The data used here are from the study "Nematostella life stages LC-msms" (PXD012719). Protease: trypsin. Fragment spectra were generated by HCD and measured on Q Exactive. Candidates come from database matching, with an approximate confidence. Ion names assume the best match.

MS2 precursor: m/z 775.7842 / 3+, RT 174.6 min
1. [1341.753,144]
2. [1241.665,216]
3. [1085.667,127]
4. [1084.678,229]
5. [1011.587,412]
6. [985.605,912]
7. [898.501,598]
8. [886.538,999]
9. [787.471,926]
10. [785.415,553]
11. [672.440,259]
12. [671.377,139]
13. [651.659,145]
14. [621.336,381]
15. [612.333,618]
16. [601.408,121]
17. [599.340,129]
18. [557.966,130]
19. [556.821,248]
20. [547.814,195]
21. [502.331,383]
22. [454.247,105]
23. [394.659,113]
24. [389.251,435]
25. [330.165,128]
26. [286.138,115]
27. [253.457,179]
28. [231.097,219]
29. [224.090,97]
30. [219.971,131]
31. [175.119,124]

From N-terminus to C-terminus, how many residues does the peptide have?
21 residues in total.

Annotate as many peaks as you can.
175.119: y1 +R
389.251: y3 +TI
502.331: y4 +L
601.408: y5 +V
672.440: y6 +A
787.471: y7 +D
886.538: y8 +V
985.605: y9 +V
1084.678: y10 +V
785.415: b7
898.501: b8 +L
1011.587: b9 +L
556.821: b10^2+ +T
1241.665: b11 +E
621.336: b11^2+
547.814: b10-H2O^2+
612.333: b11-H2O^2+
231.097: int(TE)
286.138: int(VDA)
330.165: int(TEV)

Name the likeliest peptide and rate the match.
VRTELADLLTEVVVDAVLTIR (secure)

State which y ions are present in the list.
y1, y3, y4, y5, y6, y7, y8, y9 and y10.

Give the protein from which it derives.
Uncharacterized protein (NEMVEDRAFT_v1g160314, A7RLY5), residues 160 to 180.

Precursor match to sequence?
From the calculated m/z, 775.7844, an error of -0.3 ppm follows.

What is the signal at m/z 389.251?
The peak at m/z 389.251 is assigned to y3, which represents the last 3 residues (TIR), charge 1+.